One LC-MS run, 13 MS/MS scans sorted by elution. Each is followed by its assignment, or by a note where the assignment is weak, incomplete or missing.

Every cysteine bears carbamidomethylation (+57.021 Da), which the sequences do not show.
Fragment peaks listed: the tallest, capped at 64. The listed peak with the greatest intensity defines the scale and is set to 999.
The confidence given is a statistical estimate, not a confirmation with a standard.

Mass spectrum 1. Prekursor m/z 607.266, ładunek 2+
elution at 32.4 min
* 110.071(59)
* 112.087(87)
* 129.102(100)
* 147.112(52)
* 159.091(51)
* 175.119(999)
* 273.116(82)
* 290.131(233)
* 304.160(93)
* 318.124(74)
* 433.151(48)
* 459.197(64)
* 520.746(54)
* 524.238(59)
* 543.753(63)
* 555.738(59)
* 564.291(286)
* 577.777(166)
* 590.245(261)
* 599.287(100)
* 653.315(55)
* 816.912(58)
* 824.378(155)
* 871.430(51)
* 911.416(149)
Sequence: unassigned
Measured neutral mass: 1212.517 Da

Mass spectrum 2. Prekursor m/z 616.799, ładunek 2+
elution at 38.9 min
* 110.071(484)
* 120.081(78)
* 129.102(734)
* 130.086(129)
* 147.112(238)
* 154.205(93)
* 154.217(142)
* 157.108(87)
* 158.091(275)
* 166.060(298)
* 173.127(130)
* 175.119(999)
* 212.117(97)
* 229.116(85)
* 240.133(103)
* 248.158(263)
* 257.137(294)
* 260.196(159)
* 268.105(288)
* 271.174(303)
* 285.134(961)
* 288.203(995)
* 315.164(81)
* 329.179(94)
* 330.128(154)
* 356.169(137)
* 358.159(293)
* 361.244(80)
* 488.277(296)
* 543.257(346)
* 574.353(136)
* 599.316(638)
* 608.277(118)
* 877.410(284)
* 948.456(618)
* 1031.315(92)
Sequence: FHADSDAQLTK, very likely, 95%
Mods: none
Chemical formula: C53H81N15O19
Explained intensity: 46%
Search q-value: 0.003
Protein match: Fe-S metabolism associated domain-containing protein (SHCRBa_063_F06_F_210, A0A059Q2X8)
Position in protein: 143-153
Measured neutral mass: 1231.583 Da
Peak labels:
285.13  b2
129.10  y1-H2O
948.46  y9
110.07  imm H
543.26  y10++
257.14  a2
877.41  y8
248.16  y2
147.11  y1
356.17  b3
130.09  y1-NH3
608.28  prec-NH3++
329.18  y6-H2O++
361.24  y3
120.08  imm F

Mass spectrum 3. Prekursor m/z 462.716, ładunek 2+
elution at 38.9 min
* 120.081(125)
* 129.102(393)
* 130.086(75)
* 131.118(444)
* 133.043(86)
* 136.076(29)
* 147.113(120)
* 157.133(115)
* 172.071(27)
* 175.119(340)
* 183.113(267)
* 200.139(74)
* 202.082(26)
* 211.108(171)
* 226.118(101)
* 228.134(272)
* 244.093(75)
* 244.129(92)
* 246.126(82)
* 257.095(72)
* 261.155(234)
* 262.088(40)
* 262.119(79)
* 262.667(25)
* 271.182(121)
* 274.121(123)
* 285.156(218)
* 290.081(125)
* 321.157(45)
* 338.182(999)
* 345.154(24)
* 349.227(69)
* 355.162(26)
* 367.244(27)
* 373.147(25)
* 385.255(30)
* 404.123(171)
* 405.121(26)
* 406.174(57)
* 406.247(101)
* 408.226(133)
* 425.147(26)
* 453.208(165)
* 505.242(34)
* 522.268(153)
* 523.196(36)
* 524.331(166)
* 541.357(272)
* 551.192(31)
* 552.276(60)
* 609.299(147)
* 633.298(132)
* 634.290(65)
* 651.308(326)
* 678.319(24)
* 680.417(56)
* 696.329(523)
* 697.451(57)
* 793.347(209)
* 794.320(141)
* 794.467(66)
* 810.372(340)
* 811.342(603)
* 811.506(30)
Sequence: LCENFNK, near certain, 98%
Mods: only the fixed ones
Chemical formula: C39H61N11O13S
Explained intensity: 34%
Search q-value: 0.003
Measured neutral mass: 923.417 Da
Peak labels:
811.34  y6
129.10  y1-H2O
651.31  y5
261.16  y2
404.12  CEN internal
522.27  y4
794.32  y6-NH3
408.23  y3
633.30  y5-H2O
120.08  imm F
274.12  b2
147.11  y1
244.13  y2-NH3
133.04  imm C(cam)
246.13  a2
130.09  y1-NH3
634.29  y5-NH3
406.17  y6++
505.24  y4-NH3
551.19  CENF internal
Likely also present: LNSGVDYR (2+, m/z 462.23): y1 175.12, b2 228.13, y2 338.18, y3 453.21, y4 552.28, y5 609.30, y6 696.33, y7 810.37

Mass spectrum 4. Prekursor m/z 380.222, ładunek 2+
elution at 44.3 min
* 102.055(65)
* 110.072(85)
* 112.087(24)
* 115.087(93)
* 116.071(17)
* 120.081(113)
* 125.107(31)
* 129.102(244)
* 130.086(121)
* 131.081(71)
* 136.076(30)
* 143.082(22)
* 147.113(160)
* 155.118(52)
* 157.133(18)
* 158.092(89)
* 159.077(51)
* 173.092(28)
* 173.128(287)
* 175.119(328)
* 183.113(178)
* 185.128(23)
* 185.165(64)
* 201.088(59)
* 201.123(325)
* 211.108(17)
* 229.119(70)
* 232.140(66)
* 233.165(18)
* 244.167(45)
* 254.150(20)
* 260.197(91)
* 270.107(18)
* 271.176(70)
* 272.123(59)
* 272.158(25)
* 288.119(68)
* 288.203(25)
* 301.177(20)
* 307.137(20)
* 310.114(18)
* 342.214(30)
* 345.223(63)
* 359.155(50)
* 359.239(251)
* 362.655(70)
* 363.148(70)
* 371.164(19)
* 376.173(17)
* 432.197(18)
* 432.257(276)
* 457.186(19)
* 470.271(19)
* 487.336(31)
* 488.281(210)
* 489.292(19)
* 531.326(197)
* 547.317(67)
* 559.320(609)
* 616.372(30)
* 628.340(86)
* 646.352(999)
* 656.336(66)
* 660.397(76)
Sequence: LSAEALR, very likely, 95%
Mods: none
Chemical formula: C32H58N10O11
Explained intensity: 63%
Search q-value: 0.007
Measured neutral mass: 758.429 Da
Peak labels:
646.35  y6
559.32  y5
175.12  y1
201.12  b2
173.13  a2
359.24  y3
488.28  y4
183.11  b2-H2O
158.09  y1-NH3
628.34  y6-H2O
131.08  SA-CO internal
271.18  y2-NH3
288.12  SAE internal
102.06  imm E
272.12  AEA internal
201.09  AE internal
159.08  SA internal
359.16  SAEA internal
244.17  a3
342.21  y3-NH3
173.09  AE-CO internal
272.16  b3
288.20  y2
112.09  imm R-NH3
185.13  AL internal
254.15  b3-H2O
470.27  y4-H2O
157.13  AL-CO internal
270.11  SAE-H2O internal

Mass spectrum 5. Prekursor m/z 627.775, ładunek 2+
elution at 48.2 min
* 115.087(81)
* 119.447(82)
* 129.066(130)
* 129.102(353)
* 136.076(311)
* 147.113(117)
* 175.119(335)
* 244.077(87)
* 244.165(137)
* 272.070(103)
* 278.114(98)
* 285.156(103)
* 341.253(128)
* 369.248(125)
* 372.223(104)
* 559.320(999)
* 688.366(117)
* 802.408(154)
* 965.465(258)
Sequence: ECYNEPSSLR, near certain, 98%
Mods: only the fixed ones
Chemical formula: C51H79N15O20S
Explained intensity: 62%
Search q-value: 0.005
Measured neutral mass: 1253.535 Da
Peak labels:
559.32  y5
175.12  y1
136.08  imm Y
965.47  y8
802.41  y7
688.37  y6
272.07  b2-H2O
278.11  YN internal

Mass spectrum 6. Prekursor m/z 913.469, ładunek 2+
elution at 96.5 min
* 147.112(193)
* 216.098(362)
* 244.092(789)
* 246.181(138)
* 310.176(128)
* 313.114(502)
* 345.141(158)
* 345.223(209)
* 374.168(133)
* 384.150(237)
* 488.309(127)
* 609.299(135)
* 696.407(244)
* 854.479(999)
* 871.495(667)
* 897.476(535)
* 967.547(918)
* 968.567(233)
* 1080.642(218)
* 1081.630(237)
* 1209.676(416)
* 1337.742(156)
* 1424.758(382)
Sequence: no reliable match
Measured neutral mass: 1824.923 Da

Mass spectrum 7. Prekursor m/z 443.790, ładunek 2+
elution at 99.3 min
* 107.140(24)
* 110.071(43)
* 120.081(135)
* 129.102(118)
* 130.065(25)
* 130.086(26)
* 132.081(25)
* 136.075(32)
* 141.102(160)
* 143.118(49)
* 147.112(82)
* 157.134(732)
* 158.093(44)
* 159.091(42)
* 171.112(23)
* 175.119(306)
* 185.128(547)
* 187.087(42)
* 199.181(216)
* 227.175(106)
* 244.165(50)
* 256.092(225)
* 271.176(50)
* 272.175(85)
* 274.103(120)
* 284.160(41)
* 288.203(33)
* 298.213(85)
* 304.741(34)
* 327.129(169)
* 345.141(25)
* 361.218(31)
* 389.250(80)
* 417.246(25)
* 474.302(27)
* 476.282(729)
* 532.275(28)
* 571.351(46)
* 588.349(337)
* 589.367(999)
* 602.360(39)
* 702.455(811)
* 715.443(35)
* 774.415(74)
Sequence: ALILSTLR, near certain, 98%
Mods: none
Chemical formula: C40H75N11O11
Explained intensity: 69%
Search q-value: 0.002
Measured neutral mass: 885.565 Da
Peak labels:
589.37  y5
702.46  y6
157.13  a2
476.28  y4
185.13  b2
175.12  y1
199.18  LI-CO internal
227.18  LI internal
298.21  b3
389.25  y3
271.18  y2-NH3
571.35  y5-H2O
158.09  y1-NH3
288.20  y2

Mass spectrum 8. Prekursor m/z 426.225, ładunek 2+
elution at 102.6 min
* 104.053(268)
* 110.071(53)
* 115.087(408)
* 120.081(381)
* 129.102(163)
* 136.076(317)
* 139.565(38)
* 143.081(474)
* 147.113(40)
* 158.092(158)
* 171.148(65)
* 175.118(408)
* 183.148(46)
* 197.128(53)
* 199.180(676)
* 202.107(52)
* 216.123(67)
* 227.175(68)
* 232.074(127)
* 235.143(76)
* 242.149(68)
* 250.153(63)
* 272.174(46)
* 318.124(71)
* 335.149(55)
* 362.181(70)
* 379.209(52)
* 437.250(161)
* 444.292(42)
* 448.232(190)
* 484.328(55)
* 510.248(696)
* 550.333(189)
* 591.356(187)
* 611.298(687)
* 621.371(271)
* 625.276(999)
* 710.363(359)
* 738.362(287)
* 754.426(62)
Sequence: LLDMGFR, very likely, 95%
Mods: none
Chemical formula: C38H62N10O10S
Explained intensity: 48%
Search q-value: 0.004
Measured neutral mass: 850.435 Da
Peak labels:
625.28  y5
510.25  y4
199.18  a2
175.12  y1
120.08  imm F
738.36  y6
104.05  imm M
158.09  y1-NH3
362.18  y3-NH3
227.18  b2
379.21  y3

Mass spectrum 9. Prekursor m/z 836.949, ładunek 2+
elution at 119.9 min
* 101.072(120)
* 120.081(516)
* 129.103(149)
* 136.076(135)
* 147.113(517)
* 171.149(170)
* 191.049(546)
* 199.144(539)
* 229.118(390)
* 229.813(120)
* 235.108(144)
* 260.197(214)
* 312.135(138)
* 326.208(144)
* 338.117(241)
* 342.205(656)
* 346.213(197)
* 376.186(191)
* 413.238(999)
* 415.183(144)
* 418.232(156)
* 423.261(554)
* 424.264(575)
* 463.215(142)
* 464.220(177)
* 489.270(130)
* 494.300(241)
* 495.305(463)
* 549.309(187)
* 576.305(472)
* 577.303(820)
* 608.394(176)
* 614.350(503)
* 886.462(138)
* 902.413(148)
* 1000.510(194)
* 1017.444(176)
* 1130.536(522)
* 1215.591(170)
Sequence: unknown
Measured neutral mass: 1671.883 Da

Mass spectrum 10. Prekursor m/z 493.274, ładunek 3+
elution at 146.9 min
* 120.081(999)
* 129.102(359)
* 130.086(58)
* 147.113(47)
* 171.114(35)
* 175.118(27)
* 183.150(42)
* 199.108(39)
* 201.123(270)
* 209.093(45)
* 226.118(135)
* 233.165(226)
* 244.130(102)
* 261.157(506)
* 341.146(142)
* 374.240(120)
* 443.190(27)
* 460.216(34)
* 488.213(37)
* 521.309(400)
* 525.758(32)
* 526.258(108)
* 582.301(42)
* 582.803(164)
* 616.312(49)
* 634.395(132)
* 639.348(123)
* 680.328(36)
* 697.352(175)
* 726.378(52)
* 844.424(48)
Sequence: DLKPENFLFLNK, near certain, 98%
Mods: none
Chemical formula: C70H108N16O19
Explained intensity: 74%
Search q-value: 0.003
Measured neutral mass: 1476.800 Da
Peak labels:
120.08  imm F
261.16  y2
521.31  y4
129.10  y1-H2O
201.12  a2
697.35  b6
341.15  PEN internal
634.40  y5
374.24  y3
244.13  y2-NH3
130.09  y1-NH3
844.42  b7
147.11  y1
488.21  PENF internal
680.33  b6-NH3

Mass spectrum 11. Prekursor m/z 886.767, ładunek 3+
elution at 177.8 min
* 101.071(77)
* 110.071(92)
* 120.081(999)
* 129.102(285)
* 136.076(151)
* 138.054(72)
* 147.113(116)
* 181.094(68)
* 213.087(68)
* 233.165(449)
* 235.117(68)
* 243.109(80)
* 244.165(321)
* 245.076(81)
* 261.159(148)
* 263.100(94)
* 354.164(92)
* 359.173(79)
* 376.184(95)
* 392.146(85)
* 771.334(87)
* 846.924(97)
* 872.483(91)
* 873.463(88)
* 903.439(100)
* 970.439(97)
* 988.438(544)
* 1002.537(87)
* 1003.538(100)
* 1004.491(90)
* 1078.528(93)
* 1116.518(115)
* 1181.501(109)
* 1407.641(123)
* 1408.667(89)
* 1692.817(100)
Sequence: IFDEFNSLSVVYQKPSYMFTDK, very likely, 90%
Mods: none
Chemical formula: C124H180N26O37S
Explained intensity: 66%
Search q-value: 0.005
Measured neutral mass: 2657.279 Da
Peak labels:
120.08  imm F
988.44  y8
233.17  a2
129.10  y1-H2O
136.08  imm Y
261.16  b2
1407.64  y11
147.11  y1
1116.52  y9
903.44  y15++
1692.82  y14
846.92  y14++
970.44  y8-H2O
376.18  b3
263.10  FD internal
245.08  DE internal
101.07  imm Q

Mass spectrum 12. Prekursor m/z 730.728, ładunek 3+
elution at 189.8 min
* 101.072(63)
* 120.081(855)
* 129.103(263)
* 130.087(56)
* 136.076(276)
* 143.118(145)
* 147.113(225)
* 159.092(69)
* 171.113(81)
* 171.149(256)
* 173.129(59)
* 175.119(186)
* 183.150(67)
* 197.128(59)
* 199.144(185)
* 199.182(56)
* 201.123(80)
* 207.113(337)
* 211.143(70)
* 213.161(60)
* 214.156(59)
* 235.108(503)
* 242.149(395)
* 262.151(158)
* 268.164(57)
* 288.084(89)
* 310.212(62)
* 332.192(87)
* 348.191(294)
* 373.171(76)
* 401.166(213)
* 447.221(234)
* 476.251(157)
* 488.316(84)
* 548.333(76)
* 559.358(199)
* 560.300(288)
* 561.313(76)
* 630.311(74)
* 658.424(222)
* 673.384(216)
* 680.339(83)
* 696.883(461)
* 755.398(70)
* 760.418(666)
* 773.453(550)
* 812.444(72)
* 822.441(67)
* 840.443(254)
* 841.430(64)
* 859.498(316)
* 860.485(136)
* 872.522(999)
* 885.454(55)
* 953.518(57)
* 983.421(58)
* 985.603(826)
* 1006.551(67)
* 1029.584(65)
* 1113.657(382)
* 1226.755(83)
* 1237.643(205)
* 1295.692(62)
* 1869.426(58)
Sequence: unassigned
Measured neutral mass: 2189.162 Da

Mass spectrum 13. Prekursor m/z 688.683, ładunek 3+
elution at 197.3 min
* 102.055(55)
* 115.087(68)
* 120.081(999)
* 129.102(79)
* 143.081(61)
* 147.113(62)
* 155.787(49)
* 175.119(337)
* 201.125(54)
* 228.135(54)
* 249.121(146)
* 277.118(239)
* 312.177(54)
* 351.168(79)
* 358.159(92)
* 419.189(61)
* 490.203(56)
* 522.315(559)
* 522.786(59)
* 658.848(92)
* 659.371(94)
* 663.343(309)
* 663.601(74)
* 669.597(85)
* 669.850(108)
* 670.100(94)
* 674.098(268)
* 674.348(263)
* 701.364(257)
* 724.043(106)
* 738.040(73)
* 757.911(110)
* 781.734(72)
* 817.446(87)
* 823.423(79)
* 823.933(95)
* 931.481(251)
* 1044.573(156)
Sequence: unidentified
Measured neutral mass: 2063.027 Da

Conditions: Proteins were cut into peptides with trypsin. Recorded on Q Exactive.